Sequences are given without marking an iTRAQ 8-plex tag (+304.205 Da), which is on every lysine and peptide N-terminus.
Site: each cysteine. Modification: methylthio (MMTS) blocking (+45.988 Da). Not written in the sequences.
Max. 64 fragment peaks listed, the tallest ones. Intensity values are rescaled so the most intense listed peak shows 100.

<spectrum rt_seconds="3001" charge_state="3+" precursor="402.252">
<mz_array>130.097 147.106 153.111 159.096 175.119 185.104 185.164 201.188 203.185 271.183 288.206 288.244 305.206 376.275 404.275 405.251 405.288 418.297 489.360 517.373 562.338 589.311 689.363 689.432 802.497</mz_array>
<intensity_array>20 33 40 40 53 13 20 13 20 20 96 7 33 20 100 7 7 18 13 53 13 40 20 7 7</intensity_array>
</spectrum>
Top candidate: VLVWDLR (confident, 99%)
Modified residues: only the fixed ones; Formula: C50[13C]7H93N14[15N]O13; Calculated monoisotopic mass: 1203.7282 Da; Source protein: Mitotic checkpoint protein BUB3 (BUB3, O43684)
Identified fragments:
175.12	y1
288.21	y2
404.28	b1
517.37	b2
589.31	y4
802.50	b4

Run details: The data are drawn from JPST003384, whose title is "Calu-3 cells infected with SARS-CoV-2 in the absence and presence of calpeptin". The sample was obtained from Homo sapiens. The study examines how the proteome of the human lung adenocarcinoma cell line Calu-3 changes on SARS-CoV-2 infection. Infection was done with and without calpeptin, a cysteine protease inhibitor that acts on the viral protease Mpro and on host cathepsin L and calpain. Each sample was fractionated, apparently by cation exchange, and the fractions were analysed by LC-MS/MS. Sample conditions: strain: Calu-3; material: cells. The enzyme used for digestion was trypsin. Data were collected on TripleTOF 5600.